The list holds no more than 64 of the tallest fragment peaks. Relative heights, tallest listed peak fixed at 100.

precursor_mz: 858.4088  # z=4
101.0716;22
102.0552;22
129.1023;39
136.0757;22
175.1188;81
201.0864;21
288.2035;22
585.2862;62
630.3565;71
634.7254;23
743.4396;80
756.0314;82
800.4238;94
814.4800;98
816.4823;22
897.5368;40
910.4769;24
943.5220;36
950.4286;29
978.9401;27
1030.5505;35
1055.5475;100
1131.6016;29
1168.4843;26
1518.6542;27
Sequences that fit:
1) KAVLASM[Oxidation]DNENM[Oxidation]HTPDIGGQGTTSEAIQDVIR	probable, 90%
Explained intensity: 51% | From protein: Isocitrate dehydrogenase [NAD] subunit gamma, mitochondrial (IDH3G, P51553) | Position in protein: 350-381 | Protein's organism: Homo sapiens | Measured neutral mass: 3429.606 Da | Order taken from the database: K1-I17, G19-T22, Q28-V30
Fragment ions:
m/z 175.1188: y1
m/z 288.2035: y2
m/z 630.3565: y5
m/z 743.4396: y6
m/z 814.4800: y7
m/z 943.5220: y8
m/z 1030.5505: y9
m/z 1131.6016: y10
m/z 950.4286: b17++
m/z 978.9401: b18++
m/z 201.0864: int EA
m/z 101.0716: Imm-Q
m/z 102.0552: Imm-E

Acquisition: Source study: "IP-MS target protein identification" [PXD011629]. Experimental condition: material: SDS-PAGE gel band of immunoprecipitate; treatment: immunoprecipitation with monoclonal antibody; extract: antibody pull-down, in-gel digest. Proteolysis: trypsin. Fragmentation used: HCD.